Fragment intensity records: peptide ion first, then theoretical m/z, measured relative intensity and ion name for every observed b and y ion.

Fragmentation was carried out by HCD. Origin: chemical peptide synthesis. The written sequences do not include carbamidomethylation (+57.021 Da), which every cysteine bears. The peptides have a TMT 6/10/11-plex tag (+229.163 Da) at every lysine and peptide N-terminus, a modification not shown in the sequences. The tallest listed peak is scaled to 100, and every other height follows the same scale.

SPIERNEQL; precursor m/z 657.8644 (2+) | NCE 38
132.102   4% = y1
260.160   7% = y2
317.202   100% = b1
406.745   21% = b5^2+
414.255   2% = b2
463.766   14% = b6^2+
499.767   2% = y8^2+
527.339   45% = b3
528.288   37% = b7^2+
592.317   26% = b8^2+
656.382   44% = b4
659.347   25% = y5
788.390   6% = y6
812.483   2% = b5
901.474   6% = y7
998.527   63% = y8
1055.568   2% = b7

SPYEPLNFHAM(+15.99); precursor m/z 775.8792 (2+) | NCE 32
166.053   5% = y1
237.090   8% = y2
317.202   27% = b1
374.149   22% = y3
521.218   6% = y4
577.318   13% = b3
657.838   36% = b9^2+
693.356   25% = b10^2+
706.361   100% = b4
803.414   7% = b5
845.397   13% = y7
916.498   29% = b6
1030.541   77% = b7
1177.609   73% = b8
1234.556   7% = y10
1314.668   2% = b9

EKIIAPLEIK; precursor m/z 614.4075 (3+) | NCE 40
358.739   42% = b2^2+
359.213   7% = b1
376.276   65% = y1
415.281   98% = b3^2+
471.823   100% = b4^2+
489.360   49% = y2
506.834   5% = y7^2+
507.342   73% = b5^2+
555.868   10% = b6^2+
612.410   16% = b7^2+
618.402   51% = y3
676.931   18% = b8^2+
716.471   21% = b2
731.486   27% = y4
733.473   3% = b9^2+
742.005   5% = y9^2+
828.539   86% = y5
829.555   53% = b3
899.576   32% = y6
942.639   24% = b4
1012.660   13% = y7
1013.676   26% = b5
1125.745   3% = y8
1223.813   2% = b7
1352.855   4% = b8

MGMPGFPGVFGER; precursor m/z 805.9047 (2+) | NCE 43
175.119   63% = y1
304.162   6% = y2
361.211   42% = b1
418.232   100% = b2
508.251   12% = y4
549.273   61% = b3
646.325   2% = b4
664.341   4% = y6
703.347   36% = b5
761.394   27% = y7
850.415   24% = b6
908.462   4% = y8
965.484   6% = y9
1004.490   9% = b8
1062.537   29% = y10
1193.577   3% = y11
1250.599   7% = y12
1436.690   2% = b12

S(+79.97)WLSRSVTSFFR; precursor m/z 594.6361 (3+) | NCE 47
175.119   100% = y1
322.187   15% = y2
397.169   15% = b1
469.256   10% = y3
543.788   7% = y9^2+
556.288   27% = y4
600.330   9% = y10^2+
657.336   40% = y5
693.370   5% = y11^2+
696.332   4% = b3
756.404   20% = y6
843.436   32% = y7

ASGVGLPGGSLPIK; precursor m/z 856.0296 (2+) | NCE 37
301.207   17% = b1
376.276   45% = y1
388.239   11% = b2
445.261   23% = b3
489.360   3% = y2
544.329   26% = b4
586.413   100% = y3
601.351   77% = b5
699.497   10% = y4
714.435   67% = b6
786.529   4% = y5
811.488   2% = b7
843.550   6% = y6
868.509   4% = b8
900.572   6% = y7
925.530   4% = b9
997.624   60% = y8
1012.562   18% = b10
1110.708   2% = y9
1125.646   13% = b11
1167.730   9% = y10
1266.798   1% = y11
1323.820   2% = y12
1335.783   3% = b13
1410.852   3% = y13

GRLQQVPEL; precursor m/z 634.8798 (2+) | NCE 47
132.102   13% = y1
261.145   9% = y2
342.721   74% = b4^2+
358.197   40% = y3
406.751   100% = b5^2+
443.293   25% = b2
456.285   9% = b6^2+
504.811   5% = b7^2+
556.377   43% = b3
569.333   1% = b8^2+
684.435   47% = b4
812.494   34% = b5
911.562   4% = b6

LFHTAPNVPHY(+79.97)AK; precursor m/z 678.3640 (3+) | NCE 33
314.194   2% = b3^2+
343.254   6% = b1
364.718   2% = b4^2+
376.276   14% = y1
400.237   5% = b5^2+
414.204   16% = y4^2+
447.313   9% = y2
448.763   1% = b6^2+
462.731   100% = y5^2+
490.323   5% = b2
505.785   20% = b7^2+
512.265   7% = y6^2+
555.319   15% = b8^2+
603.845   2% = b9^2+
617.813   20% = y8^2+
627.382   6% = b3
653.331   3% = y9^2+
672.375   17% = b10^2+
690.343   15% = y3
703.855   3% = y10^2+
728.429   9% = b4
772.385   2% = y11^2+
793.890   2% = b11^2+
799.466   20% = b5
827.401   6% = y4
829.408   1% = b12^2+
845.919   2% = y12^2+
924.454   27% = y5
1010.562   7% = b7
1109.630   12% = b8
1234.618   2% = y8

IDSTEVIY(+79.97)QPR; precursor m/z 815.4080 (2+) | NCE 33
175.119   18% = y1
272.172   37% = y2
343.254   46% = b1
400.230   9% = y3
458.281   100% = b2
545.313   16% = b3
643.260   15% = y4
646.361   11% = b4
756.344   19% = y5
855.412   30% = y6
874.472   40% = b6
984.455   10% = y7
987.556   30% = b7
1085.503   13% = y8
1172.535   55% = y9
1230.586   15% = b8
1287.562   40% = y10
1358.644   19% = b9

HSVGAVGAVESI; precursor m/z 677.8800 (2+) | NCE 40
132.102   15% = y1
219.134   17% = y2
367.229   15% = b1
390.732   26% = b6^2+
419.243   100% = b7^2+
454.261   16% = b2
454.761   17% = b8^2+
553.330   14% = b3
610.351   22% = b4
681.388   54% = b5
780.457   15% = b6
837.478   30% = b7
908.515   29% = b8
1007.584   4% = b9
1136.626   1% = b10

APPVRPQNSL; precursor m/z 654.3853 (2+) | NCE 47
132.102   4% = y1
219.134   6% = y2
301.207   100% = b1
333.177   2% = y3
375.745   2% = b5^2+
398.260   27% = b2
461.235   2% = y4
488.301   1% = b7^2+
504.285   2% = y9^2+
558.288   17% = y5
594.381   10% = b4
714.389   3% = y6
813.458   2% = y7
910.510   11% = y8
1007.563   20% = y9